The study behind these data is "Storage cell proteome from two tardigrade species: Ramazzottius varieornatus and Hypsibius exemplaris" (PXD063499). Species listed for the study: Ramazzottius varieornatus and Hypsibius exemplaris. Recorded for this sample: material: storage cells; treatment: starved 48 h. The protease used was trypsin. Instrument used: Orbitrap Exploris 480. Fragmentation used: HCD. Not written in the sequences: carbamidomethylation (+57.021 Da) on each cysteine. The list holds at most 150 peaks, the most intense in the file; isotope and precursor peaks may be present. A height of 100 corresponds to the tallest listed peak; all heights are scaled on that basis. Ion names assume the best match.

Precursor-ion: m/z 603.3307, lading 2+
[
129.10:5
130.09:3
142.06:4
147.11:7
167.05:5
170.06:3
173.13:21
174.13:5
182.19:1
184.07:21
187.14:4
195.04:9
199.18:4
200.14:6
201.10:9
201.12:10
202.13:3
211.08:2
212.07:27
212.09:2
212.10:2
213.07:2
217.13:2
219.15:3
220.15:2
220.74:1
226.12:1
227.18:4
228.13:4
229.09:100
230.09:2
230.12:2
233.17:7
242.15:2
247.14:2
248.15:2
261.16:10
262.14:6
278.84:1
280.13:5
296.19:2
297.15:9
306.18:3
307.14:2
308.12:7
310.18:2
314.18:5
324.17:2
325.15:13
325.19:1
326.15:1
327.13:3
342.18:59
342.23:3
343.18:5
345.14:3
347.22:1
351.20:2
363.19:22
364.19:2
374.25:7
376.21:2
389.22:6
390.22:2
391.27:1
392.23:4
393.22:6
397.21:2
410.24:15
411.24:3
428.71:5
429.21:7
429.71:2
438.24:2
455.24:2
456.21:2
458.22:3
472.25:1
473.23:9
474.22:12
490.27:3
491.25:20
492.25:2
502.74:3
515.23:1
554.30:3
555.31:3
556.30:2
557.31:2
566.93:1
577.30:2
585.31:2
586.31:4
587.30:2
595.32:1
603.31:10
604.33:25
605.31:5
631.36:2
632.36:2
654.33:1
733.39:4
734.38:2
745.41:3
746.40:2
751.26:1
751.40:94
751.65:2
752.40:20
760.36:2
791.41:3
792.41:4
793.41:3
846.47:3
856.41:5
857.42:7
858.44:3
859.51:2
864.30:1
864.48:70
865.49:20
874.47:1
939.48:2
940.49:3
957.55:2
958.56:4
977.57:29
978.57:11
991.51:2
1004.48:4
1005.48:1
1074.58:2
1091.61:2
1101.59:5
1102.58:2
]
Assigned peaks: 229.09: b2, 751.40: y6, 864.48: y7, 342.18: b3, 977.57: y8, 212.07: b2-NH3, 363.19: y3, 752.40: y6 iso1, 491.25: y4, 865.49: y7 iso1, 325.15: b3-NH3, 474.22: y4-NH3, 978.57: y8 iso1, 261.16: internal-IF, 201.10: a2, 473.23: y4-H2O, 374.25: internal-LIF, 233.17: internal-IF-CO, 147.11: y1, 200.14: internal-NL-CO, 389.22: internal-FIQ, 262.14: y2, 129.10: y1-H2O, 314.18: a3, 343.18: b3 iso1, 199.18: internal-LI-CO, 227.18: internal-LI, 228.13: internal-NL, 733.39: y6-H2O, 345.14: internal-QTD, 130.09: y1-NH3, 846.47: y7-H2O, 458.22: internal-IQTD, 327.13: internal-QTD-H2O, 492.25: y4 iso1, 324.17: b3-H2O, 734.38: y6-NH3, 242.15: internal-IQ, 1091.61: y9, 438.24: b4-NH3, 364.19: y3 iso1, 213.07: b2-NH3 iso1, 585.31: b5-NH3, 211.08: b2-H2O, 1074.58: y9-NH3, 390.22: internal-FIQ iso1, 326.15: b3-NH3 iso1
What it could be:
#1 NNLIFIQTDK: 99%
Modified residues: none
Mass error: +1.4 ppm
Matched intensity: 66%
Measured neutral mass: 1204.647 Da